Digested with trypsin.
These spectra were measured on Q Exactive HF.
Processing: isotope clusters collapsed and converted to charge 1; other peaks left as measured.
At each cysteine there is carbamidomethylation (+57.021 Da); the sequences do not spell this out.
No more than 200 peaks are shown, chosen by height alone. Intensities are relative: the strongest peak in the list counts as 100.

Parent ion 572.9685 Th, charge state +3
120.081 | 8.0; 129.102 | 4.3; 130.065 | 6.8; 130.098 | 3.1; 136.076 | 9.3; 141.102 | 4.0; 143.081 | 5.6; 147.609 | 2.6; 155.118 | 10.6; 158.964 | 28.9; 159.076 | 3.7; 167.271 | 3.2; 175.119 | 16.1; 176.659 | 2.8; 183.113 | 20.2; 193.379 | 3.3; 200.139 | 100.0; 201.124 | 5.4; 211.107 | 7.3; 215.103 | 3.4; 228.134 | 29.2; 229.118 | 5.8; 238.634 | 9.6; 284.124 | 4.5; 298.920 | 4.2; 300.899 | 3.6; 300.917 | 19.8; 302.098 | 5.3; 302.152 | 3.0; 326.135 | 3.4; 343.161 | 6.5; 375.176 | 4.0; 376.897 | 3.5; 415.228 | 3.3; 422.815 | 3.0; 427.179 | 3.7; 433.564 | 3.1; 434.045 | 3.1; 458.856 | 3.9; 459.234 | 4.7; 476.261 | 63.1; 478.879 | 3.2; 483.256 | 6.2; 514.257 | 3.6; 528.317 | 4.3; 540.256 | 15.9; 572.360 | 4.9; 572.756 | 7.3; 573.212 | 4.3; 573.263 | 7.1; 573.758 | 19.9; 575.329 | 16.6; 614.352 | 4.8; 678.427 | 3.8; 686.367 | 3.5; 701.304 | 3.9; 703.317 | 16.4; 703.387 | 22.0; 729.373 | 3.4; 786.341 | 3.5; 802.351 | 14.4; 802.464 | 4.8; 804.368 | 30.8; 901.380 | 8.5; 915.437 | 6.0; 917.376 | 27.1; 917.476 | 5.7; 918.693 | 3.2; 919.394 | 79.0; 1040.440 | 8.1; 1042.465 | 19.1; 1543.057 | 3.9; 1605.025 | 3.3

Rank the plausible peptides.
AAASSLIDADVQVPGFR (confidence 99%)

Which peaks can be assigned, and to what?
| m/z | ion |
|---|---|
| 120.081 | imm. F |
| 143.081 | b2 |
| 175.119 | y1 |
| 238.634 | y4 2+ |
| 302.098 | int(DAD) |
| 302.152 | int(PGF) |
| 343.161 | int(DVQ) |
| 459.234 | y4-NH3 |
| 476.261 | y4 |
| 483.256 | b6-H2O |
| 575.329 | y5 |
| 614.352 | b7 |
| 686.367 | y6-NH3 |
| 703.387 | y6 |
| 729.373 | b8 |
| 802.464 | y7 |
| 915.437 | b10 |
| 917.476 | y8 |

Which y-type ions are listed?
y1, y4, y5, y6, y7 and y8.

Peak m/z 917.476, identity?
m/z 917.476: y8, the last 8 residues (DVQVPGFR), charge 1+.